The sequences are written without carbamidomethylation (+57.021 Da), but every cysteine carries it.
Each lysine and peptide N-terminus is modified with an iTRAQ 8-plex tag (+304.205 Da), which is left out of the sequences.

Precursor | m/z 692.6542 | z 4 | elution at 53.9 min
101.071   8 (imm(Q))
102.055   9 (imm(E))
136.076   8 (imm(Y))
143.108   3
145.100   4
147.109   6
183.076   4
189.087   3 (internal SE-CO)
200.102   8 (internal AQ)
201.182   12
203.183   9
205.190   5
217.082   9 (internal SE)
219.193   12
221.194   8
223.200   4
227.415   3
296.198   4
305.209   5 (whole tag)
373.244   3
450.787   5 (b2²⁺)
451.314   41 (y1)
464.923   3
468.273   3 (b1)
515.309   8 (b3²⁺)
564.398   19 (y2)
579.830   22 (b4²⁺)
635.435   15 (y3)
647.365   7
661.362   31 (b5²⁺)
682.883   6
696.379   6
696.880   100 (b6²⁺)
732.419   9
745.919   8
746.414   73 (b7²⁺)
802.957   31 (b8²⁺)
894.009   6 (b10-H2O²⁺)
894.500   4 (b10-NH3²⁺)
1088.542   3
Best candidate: YKEEYAVLISEAQAIK
Conf.: very strong, 99%
Next best: none found
Chemical formula: C106[13C]21H207N28[15N]3O36
Monoisotopic mass: 2766.5936 Da
Mass error: -2.1 ppm
Cleavages seen: 11 of 15
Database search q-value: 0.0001
Neutral mass: 2766.588 Da

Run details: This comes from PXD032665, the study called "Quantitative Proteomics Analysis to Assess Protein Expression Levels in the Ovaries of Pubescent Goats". This sample is of Capra hircus origin. Conditions of this sample: strain: Anhui white goat; material: ovary; itraq mix: prepubertal and pubertal ovaries. enzyme=trypsin. Instrument | Q Exactive HF.